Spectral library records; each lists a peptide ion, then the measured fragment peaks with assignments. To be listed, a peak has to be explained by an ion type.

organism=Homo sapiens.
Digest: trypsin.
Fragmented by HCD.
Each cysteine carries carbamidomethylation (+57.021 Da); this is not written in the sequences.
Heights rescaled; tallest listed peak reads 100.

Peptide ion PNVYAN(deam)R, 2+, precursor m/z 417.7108
[
[112.09,9%] = Imm-R-NH3
[136.08,43%] = Imm-Y
[158.09,16%] = y1-NH3
[175.12,100%] = y1
[184.11,22%] = a2
[195.08,11%] = b2-NH3
[212.10,89%] = b2
[272.14,7%] = y2-H2O
[273.12,6%] = y2-NH3
[283.18,4%] = a3
[290.15,32%] = y2
[311.17,18%] = b3
[344.16,9%] = y3-NH3
[361.18,58%] = y3
[409.20,4%] = prec-NH3(2+)
[507.22,4%] = y4-NH3
[524.25,74%] = y4
[623.32,59%] = y5
[720.33,19%] = y6-NH3
[737.36,85%] = y6
]
Confidence: 99%

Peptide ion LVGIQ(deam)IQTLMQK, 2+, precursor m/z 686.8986
[
[101.07,3%] = Imm-Q
[129.10,24%] = y1-H2O
[130.09,17%] = y1-NH3
[143.12,33%] = int(GI-CO)
[147.11,30%] = y1
[171.11,15%] = int(GI)
[185.17,100%] = a2
[197.13,4%] = int(TL-H2O)
[213.16,45%] = b2
[215.14,7%] = int(TL)
[243.13,12%] = int(IQ(deam))
[258.14,17%] = y2-NH3
[260.11,4%] = int(MQ)
[270.18,49%] = b3
[275.17,6%] = y2
[300.16,11%] = int(GIQ(deam))
[346.18,4%] = int(TLM)
[399.22,4%] = int(VGIQ(deam))
[406.21,22%] = y3
[472.24,4%] = int(Q(deam)IQT)
[512.31,4%] = b5
[519.30,18%] = y4
[620.34,35%] = y5
[730.39,4%] = y6-H2O
[731.38,17%] = y6-NH3
[748.40,27%] = y6
[861.49,43%] = y7
[973.51,4%] = y8-NH3
[990.53,61%] = y8
[1103.62,11%] = y9
[1160.64,95%] = y10
[1226.68,3%] = b11
[1259.70,3%] = y11
]
Confidence: 99%